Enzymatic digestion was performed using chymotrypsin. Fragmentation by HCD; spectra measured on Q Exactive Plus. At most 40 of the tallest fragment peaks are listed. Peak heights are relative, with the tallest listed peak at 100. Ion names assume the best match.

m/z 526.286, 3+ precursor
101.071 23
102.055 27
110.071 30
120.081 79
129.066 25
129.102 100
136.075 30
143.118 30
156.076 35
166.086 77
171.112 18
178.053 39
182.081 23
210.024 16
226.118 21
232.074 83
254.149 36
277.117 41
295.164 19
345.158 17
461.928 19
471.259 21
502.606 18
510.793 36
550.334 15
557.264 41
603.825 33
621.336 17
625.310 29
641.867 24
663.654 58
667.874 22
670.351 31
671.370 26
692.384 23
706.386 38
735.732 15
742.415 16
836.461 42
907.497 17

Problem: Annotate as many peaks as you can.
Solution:
| m/z | ion |
|---|---|
| 166.086 | y1 |
| 621.336 | y5 |
| 836.461 | y7 |
| 907.497 | y8 |
| 510.793 | y9 2+ |
| 603.825 | y11 2+ |
| 667.874 | y12 2+ |
| 502.606 | y14 3+ |
| 129.066 | b2 |
| 557.264 | b6 |
| 670.351 | b7 |
| 641.867 | b13 2+ |
| 706.386 | b14 2+ |
| 277.117 | y2-H2O |
| 101.071 | a2 |
| 143.118 | internal-AV-CO |
| 171.112 | internal-AV |
| 102.055 | Imm-E |
| 120.081 | Imm-F |

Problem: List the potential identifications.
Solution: AGNKADLASKRAVEF (confidence 0.99)